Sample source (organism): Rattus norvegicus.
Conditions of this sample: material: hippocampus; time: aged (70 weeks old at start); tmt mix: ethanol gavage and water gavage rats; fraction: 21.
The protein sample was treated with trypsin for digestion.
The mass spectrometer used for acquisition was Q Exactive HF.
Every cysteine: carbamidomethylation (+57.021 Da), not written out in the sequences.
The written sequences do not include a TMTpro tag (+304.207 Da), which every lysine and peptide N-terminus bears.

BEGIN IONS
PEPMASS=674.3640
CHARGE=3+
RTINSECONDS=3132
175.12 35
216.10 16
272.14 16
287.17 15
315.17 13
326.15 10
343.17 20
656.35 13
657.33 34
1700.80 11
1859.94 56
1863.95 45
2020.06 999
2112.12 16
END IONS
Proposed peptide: DALNQATSQVESK plus a sodium ion in place of a proton (+21.982 Da), site not determined (weak); else NVQARSLGQM[Oxidation]APGQSR selected as M+1 (very weak)
Measured neutral mass: 2020.070 Da
Peak labels for the leading candidate: no assignments